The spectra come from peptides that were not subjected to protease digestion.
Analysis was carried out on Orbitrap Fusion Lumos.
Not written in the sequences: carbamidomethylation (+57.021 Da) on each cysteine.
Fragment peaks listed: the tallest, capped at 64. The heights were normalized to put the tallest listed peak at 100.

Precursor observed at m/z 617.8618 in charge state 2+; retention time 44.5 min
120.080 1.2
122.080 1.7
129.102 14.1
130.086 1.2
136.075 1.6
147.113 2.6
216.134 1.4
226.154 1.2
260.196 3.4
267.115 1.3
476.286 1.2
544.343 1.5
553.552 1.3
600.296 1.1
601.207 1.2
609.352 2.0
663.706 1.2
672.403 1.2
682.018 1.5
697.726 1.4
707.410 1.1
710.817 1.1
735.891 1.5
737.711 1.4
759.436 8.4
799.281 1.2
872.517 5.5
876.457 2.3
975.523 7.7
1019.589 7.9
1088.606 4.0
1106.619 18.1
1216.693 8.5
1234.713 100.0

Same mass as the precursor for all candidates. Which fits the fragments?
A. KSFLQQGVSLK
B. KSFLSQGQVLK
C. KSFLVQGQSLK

Choice B (KSFLSQGQVLK).

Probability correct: 99%
Explained peaks:
120.080  imm. F
129.102  y1-18
130.086  y1-17
147.113  y1
216.134  b2
260.196  y2
476.286  b4
544.343  y5
609.352  prec-17^2
672.403  y6
759.436  y7
872.517  y8
876.457  b8
975.523  b9
1019.589  y9
1088.606  b10
1106.619  y10
1234.713  prec